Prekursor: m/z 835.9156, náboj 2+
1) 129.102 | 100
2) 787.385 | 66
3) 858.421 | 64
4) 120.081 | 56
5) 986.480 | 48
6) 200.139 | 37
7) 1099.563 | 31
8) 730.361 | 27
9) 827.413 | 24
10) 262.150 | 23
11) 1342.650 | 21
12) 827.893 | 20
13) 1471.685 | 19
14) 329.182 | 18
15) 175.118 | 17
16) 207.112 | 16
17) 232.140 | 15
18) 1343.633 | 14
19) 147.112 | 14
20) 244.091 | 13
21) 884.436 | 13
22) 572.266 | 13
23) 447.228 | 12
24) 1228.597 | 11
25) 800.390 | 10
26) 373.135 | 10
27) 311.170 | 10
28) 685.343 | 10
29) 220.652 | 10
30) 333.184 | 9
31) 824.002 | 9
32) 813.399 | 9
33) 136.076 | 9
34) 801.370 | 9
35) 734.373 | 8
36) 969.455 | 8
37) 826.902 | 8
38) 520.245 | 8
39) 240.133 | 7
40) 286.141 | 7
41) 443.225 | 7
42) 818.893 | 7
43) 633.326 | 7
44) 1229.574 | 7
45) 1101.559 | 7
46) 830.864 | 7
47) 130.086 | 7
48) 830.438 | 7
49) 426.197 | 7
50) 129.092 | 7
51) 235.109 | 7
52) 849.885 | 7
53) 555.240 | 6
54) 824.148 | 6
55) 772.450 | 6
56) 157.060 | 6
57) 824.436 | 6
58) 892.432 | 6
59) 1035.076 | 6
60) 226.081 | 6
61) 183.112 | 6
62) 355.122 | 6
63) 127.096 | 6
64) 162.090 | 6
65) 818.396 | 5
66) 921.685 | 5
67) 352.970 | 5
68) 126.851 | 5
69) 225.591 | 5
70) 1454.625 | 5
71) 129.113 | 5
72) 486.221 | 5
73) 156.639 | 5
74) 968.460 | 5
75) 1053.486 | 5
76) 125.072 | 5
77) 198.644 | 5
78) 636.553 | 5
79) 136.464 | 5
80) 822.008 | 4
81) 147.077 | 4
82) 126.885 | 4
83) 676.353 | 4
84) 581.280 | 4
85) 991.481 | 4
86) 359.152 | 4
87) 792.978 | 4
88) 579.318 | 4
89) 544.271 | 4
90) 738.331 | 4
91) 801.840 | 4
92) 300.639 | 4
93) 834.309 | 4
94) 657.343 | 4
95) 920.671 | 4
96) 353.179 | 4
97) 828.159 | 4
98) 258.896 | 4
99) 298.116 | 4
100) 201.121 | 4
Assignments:
175.118: y1
232.140: y2
333.184: y3
447.228: y4
730.361: y6
787.385: y7
858.421: y8
986.480: y9
1099.563: y10
1228.597: y11
1342.650: y12
1471.685: y13
800.390: y14^2
200.139: b2
329.182: b3
443.225: b4
572.266: b5
685.343: b6
813.399: b7
884.436: b8
968.460: y9-H2O
969.455: y9-NH3
183.112: b2-NH3
311.170: b3-H2O
426.197: b4-NH3
555.240: b5-NH3
544.271: a5
826.902: precursor-H2O^2
827.413: precursor-NH3^2
226.081: int. EN-H2O
244.091: int. EN
355.122: int. ENE-H2O
373.135: int. ENE
486.221: int. ENEL
129.113: imm(R)
Candidate: AKENELQAGPWNTGR [0.99]
Monoisotopic mass: 1669.8172 Da
From protein: Mitotic checkpoint serine/threonine-protein kinase BUB1 beta (BUB1B, O60566)
Position in protein: 303-317
Species: Homo sapiens
Measured neutral mass: 1669.817 Da

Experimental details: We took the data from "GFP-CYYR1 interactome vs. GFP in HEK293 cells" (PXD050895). Biological source: Homo sapiens. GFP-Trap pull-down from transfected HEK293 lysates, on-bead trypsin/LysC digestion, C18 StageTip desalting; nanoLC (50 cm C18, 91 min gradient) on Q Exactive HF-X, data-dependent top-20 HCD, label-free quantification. Experimental condition: strain: HEK293; material: cell lysate; extract: GFP-Trap affinity pull-down. The sample was digested using trypsin. MS/MS on Q Exactive HF-X, fragmentation by HCD.